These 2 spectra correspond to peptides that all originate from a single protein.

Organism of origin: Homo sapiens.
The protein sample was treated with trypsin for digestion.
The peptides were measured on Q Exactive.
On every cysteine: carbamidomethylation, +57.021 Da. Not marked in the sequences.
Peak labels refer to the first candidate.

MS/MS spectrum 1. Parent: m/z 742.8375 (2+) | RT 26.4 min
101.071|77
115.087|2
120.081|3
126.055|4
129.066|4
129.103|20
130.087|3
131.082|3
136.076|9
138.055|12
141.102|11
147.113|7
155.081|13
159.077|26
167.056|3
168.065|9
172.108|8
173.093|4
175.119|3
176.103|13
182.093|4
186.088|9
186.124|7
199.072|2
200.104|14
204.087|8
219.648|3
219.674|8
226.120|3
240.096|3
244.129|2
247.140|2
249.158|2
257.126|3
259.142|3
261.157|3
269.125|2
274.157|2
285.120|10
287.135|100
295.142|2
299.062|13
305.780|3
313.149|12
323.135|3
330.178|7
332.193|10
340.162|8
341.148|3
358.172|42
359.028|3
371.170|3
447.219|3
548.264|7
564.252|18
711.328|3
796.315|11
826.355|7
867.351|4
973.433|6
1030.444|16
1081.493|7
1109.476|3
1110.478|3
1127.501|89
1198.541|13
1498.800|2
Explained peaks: 101.07 -> Imm-Q; 120.08 -> Imm-F; 129.10 -> y1-H2O; 130.09 -> y1-NH3; 131.08 -> a2; 136.08 -> Imm-Y; 147.11 -> y1; 155.08 -> internal-PG; 159.08 -> b2; 172.11 -> internal-QA-CO; 186.09 -> internal-GQ; 200.10 -> internal-QA; 226.12 -> internal-APG; 244.13 -> y2-NH3; 257.13 -> internal-GQA; 259.14 -> a3; 261.16 -> y2; 269.13 -> b3-H2O; 287.14 -> b3; 330.18 -> a4; 332.19 -> y3; 340.16 -> b4-H2O; 341.15 -> b4-NH3; 358.17 -> b4; 447.22 -> y4; 548.26 -> y5; 564.25 -> y10++; 711.33 -> y6; 826.36 -> y7; 973.43 -> y8; 1030.44 -> y9; 1109.48 -> y10-H2O; 1110.48 -> y10-NH3; 1127.50 -> y10; 1198.54 -> y11
Putative IDs:
#1 TGQAPGFS[+27.9949]YTDANK	highly likely, 90%

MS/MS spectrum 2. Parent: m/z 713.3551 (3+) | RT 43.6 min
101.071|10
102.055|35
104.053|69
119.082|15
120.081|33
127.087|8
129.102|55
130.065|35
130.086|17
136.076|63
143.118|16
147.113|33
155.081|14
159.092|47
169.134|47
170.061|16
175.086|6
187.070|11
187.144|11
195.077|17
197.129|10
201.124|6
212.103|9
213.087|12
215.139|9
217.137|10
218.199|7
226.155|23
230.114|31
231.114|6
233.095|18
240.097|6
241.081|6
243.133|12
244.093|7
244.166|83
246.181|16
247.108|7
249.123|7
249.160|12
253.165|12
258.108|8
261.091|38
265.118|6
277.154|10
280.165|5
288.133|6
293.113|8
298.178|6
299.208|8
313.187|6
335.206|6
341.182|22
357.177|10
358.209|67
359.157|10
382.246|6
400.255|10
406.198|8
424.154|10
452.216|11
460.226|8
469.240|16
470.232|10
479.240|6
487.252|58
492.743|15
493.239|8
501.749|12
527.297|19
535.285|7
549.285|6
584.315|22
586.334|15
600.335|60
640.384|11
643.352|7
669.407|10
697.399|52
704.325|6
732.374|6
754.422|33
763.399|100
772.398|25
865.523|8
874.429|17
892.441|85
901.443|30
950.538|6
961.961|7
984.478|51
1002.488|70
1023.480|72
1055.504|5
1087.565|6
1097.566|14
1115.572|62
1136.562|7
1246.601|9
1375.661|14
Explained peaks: 102.06 -> Imm-E; 104.05 -> Imm-M; 129.10 -> y1-H2O; 130.09 -> y1-NH3; 136.08 -> Imm-Y; 147.11 -> y1; 159.09 -> Imm-W; 187.07 -> internal-GE; 187.14 -> internal-IT-CO; 197.13 -> internal-IT-H2O; 212.10 -> internal-NP; 215.14 -> internal-IT; 226.16 -> y2-H2O; 233.10 -> internal-ME-CO; 243.13 -> internal-LE; 244.09 -> internal-EN; 244.17 -> y2; 249.16 -> internal-YL-CO; 261.09 -> internal-ME; 265.12 -> internal-EY-CO; 277.15 -> internal-YL; 288.13 -> internal-TW; 293.11 -> internal-EY; 299.21 -> b3; 341.18 -> y3-NH3; 357.18 -> internal-LEN; 358.21 -> y3; 382.25 -> b4-H2O; 400.26 -> b4; 406.20 -> internal-EYL; 424.15 -> internal-MEY; 469.24 -> y4-H2O; 487.25 -> y4; 492.74 -> b9-H2O++; 493.24 -> b9-NH3++; 501.75 -> b9++; 549.29 -> b10-H2O++; 586.33 -> b5; 600.34 -> y5; 643.35 -> b6; 763.40 -> y6; 772.40 -> b7; 874.43 -> y7-H2O; 892.44 -> y7; 901.44 -> b8; 984.48 -> b9-H2O; 1002.49 -> b9; 1023.48 -> y8; 1097.57 -> b10-H2O; 1115.57 -> b10; 1136.56 -> y9; 1375.66 -> b12
Putative IDs:
#1 KGITWGEETLMEYLENPK	almost certain, 99%

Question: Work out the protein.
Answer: Cytochrome c (CYCS, P62894, Bos taurus).

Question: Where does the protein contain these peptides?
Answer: TGQAPGFSYTDANK (41-54), KGITWGEETLMEYLENPK (56-73).

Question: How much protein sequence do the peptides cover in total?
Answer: In residues: 32 of 105, or 30%.